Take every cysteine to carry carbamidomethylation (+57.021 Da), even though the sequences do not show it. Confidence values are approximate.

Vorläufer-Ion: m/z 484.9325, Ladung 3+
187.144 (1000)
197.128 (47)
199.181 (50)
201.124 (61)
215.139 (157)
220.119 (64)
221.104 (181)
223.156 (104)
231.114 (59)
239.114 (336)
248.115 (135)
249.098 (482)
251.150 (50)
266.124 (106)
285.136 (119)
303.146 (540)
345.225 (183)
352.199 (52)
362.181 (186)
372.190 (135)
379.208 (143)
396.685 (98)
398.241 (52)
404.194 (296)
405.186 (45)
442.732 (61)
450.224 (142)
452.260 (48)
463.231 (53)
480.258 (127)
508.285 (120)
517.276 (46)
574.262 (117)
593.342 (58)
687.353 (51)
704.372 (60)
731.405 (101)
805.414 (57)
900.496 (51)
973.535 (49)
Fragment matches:
mz,ion
187.144,a2
197.128,b2-H2O
215.139,b2
221.104,internal-TH-H2O
223.156,internal-HI-CO
239.114,internal-TH
251.150,internal-HI
266.124,internal-QH
285.136,y2-H2O
303.146,y2
352.199,internal-ITH
379.208,internal-LQH
404.194,y3
452.260,a4
463.231,b4-NH3
480.258,b4
517.276,y4
593.342,b5
704.372,b6-H2O
731.405,y6
973.535,y8
Putative peptide: TLQHIETLITHF [secure]
Monoisotopic mass: 1451.7773 Da
Backbone bonds with an ion: 7 of 11
Measured neutral mass: 1451.776 Da
Peptide ends: one end was not made by the enzyme
Stretches of unproven order: T1-L2, Q3-H4, T7-L8, H11-F12

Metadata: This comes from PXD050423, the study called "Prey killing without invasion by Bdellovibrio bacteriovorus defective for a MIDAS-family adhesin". Recorded for this sample: organism: Escherichia coli prey with Bdellovibrio bacteriovorus predator; strain: B. bacteriovorus HD100 Δbd0875 on E. coli S17-1; material: empty bdelloplasts enriched by Percoll gradient; genotype: predator deletion of bd0875 (MIDAS adhesin). Cleaved with trypsin. Fragmentation: HCD; instrument: Q Exactive.